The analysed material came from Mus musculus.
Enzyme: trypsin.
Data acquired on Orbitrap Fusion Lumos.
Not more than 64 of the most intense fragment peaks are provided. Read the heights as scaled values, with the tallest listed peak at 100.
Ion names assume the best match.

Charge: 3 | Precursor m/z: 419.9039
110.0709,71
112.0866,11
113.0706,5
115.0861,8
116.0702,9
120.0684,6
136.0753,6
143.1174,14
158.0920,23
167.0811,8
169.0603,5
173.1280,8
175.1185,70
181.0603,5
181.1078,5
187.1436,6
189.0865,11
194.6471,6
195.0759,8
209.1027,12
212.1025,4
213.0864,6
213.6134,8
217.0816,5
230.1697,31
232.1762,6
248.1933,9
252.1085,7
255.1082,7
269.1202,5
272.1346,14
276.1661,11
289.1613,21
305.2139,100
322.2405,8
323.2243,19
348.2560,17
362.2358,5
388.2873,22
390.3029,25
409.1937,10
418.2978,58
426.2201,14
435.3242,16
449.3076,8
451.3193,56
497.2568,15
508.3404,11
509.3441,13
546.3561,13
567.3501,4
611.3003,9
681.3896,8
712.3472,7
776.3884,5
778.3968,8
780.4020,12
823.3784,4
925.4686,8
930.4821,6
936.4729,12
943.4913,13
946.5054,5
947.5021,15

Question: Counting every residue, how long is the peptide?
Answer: 8 amino acid residues.

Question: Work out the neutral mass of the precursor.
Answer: It comes to 1256.690 Da, via (m/z − 1.00728) × 3.

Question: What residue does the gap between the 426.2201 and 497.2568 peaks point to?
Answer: With a residue mass of 71.0371, alanine (A) matches the gap of 71.0367.

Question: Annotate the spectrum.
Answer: y1+ +R 175.12; y2+ +N 289.16; y3+ +H 426.22; y3++ 213.61; y4+ +A 497.26; y5+ +N 611.30; y6+ +T 712.35; b1+ +(tmtpro)-L 418.30; b2+ +Q 546.36; y1-NH3+ 158.09; y2-NH3+ 272.13; y3-NH3+ 409.19; y7-NH3+ 823.38; a1+ 390.30; imm H 110.07; imm R-NH3 112.09; intact tag 305.21

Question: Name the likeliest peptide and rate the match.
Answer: (tmtpro)-LQTNAHNR - near certain, 99%

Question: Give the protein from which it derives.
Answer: Volume-regulated anion channel subunit LRRC8C (Lrrc8c, Q8R502), residues 418 to 425.

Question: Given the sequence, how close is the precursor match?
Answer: That is an error of -0.9 ppm, since the calculated m/z is 419.9043.

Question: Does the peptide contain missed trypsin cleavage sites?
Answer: No, none.

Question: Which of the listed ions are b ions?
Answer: b1 and b2.